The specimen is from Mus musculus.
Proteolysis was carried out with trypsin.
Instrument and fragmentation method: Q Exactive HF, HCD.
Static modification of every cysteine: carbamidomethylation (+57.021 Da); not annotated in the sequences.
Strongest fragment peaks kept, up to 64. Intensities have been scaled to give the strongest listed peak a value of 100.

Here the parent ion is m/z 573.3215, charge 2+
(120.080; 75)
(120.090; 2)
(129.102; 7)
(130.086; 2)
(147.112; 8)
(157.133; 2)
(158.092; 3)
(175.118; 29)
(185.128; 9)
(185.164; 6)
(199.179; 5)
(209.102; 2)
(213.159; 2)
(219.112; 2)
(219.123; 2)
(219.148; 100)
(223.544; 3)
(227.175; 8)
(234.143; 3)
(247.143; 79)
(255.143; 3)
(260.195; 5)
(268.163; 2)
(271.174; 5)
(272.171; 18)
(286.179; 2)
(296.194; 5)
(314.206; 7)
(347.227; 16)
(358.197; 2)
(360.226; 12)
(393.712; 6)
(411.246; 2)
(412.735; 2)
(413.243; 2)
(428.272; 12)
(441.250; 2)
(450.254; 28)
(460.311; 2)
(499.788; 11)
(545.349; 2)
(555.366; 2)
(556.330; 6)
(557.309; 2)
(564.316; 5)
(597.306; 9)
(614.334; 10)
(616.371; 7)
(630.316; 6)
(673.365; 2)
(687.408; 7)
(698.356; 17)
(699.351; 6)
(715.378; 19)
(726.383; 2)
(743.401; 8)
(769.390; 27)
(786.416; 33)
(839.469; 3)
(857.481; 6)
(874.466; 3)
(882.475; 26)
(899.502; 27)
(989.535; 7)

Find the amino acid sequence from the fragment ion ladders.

Precursor neutral mass is 1144.628 Da (m/z 573.3215, charge state 2+).

y series, read from the C-terminus, beginning at water plus a proton (19.018):
y1 175.118: +156.100 = R
y2 272.171: +97.053 = P
y3 428.272: +156.101 = R
y4 557.309: +129.037 = E
y5 614.334: +57.025 = G
y6 715.378: +101.044 = T
y7 786.416: +71.038 = A
y8 899.502: +113.086 = L/I
Last y -> MH+ (whole peptide): 246.13 = possibly F + V

b series read N-terminus first; origin at a proton (1.007):
b2 247.143: +246.136 = possibly F + V
b3 360.226: +113.083 = L/I
b 874.466: +514.240 = an open gap
What remains between the final b ion and the whole peptide (MH+, less water)? 253.16 = possibly P + R

From these steps alone: {246.136}LATGERPR. Each L may be isoleucine.

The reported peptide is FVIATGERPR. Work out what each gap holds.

FV weighs 246.137, for the gap of 246.136.
Calculated mass 1144.635 Da; observed 1144.628 Da.

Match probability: 99%
Peak assignments: 120.08 F immonium; 157.13 internal IA-CO; 158.09 y1-NH3; 175.12 y1; 185.13 internal IA; 185.16 internal VI-CO; 213.16 internal VI; 219.15 a2; 247.14 b2; 255.14 y2-NH3; 272.17 y2; 358.20 y6^2+; 360.23 b3; 393.71 y7^2+; 411.25 y3-NH3; 428.27 y3; 441.25 y8-H2O^2+; 450.25 y8^2+; 499.79 y9^2+; 557.31 y4; 564.32 prec-H2O^2+; 597.31 y5-NH3; 614.33 y5; 698.36 y6-NH3; 715.38 y6; 769.39 y7-NH3; 786.42 y7; 874.47 b8; 882.48 y8-NH3; 899.50 y8